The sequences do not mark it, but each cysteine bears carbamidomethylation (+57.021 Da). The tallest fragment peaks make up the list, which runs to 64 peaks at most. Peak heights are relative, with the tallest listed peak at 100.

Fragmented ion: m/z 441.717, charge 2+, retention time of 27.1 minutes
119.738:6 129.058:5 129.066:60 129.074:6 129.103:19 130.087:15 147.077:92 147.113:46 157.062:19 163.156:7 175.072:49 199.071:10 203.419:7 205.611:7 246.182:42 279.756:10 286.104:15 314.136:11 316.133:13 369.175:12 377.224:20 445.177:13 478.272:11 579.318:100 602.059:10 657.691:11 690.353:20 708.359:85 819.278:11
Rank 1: SSETTMVK - secure
Elemental formula: C35H63N9O15S
Monoisotopic mass: 881.4164 Da
Cleavages seen: 6 of 7
Taxon: Homo sapiens
Precursor neutral mass: 881.419 Da
Residues the ladder does not order: none
Labelled peaks: 129.103 is y1-H2O, 130.087 is y1-NH3, 147.077 is a2, 147.113 is y1, 157.062 is b2-H2O, 175.072 is b2, 246.182 is y2, 286.104 is b3-H2O, 377.224 is y3, 478.272 is y4, 579.318 is y5, 690.353 is y6-H2O, 708.359 is y6

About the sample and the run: Sample species: Homo sapiens. For these spectra the fragmentation method was HCD.